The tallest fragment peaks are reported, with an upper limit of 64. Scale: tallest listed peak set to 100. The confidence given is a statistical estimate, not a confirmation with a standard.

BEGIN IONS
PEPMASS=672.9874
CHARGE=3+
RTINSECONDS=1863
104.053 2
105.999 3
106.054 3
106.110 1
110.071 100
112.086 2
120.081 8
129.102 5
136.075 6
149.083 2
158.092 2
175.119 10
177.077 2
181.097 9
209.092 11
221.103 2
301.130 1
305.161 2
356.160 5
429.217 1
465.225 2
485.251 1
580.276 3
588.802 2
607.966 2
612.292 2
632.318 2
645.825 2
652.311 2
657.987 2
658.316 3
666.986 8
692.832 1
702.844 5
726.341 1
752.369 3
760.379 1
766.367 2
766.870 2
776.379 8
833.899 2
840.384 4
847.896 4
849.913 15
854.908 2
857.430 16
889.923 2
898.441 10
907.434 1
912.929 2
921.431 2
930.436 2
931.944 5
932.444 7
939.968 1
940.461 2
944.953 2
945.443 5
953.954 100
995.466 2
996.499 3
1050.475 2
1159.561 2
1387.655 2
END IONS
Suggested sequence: not identified
Measured neutral mass: 2015.940 Da

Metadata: Species sampled: Akkermansia muciniphila ATCC BAA-835. The sample: strain: MucT (ATCC BAA-835); material: cells; medium: basal medium; treatment: vehicle control; time: 21 h. The protease here was trypsin. Run on Orbitrap Exploris 480, fragmented with HCD.